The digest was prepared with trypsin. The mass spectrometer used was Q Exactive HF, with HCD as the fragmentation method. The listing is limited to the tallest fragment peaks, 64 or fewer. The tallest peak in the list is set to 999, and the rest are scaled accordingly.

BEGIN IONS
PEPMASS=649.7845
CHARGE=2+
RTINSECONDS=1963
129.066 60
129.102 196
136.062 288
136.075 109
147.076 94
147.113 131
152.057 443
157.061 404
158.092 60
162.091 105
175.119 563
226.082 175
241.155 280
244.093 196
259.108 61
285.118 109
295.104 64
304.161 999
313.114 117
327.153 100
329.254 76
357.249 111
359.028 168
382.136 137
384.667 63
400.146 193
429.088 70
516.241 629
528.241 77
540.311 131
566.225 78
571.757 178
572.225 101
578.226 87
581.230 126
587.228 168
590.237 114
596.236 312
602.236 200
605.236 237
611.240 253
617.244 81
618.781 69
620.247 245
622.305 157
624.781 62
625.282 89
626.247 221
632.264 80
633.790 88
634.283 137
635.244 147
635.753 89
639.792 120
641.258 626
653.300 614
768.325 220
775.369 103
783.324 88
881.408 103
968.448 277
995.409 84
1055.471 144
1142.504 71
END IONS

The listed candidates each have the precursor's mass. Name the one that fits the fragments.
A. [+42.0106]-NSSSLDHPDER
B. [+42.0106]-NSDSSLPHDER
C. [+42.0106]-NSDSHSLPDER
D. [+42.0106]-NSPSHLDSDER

A - [+42.0106]-NSSSLDHPDER.

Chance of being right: 0.90
Peak labels:
- y2, 304.161
- y4, 516.241
- y5, 653.300
- y1, 175.119
- b1, 157.061
- y8, 968.448
- y6, 768.325
- b2, 244.093
- b4-H2O, 400.146
- y10++, 571.757
- b2-H2O, 226.082
- y9, 1055.471
- b3-H2O, 313.114
- y7, 881.408
- y5++, 327.153
- b7, 783.324
- b9, 995.409
- y9++, 528.241
- y10, 1142.504
- y6++, 384.667
- a1, 129.066
- y1-NH3, 158.092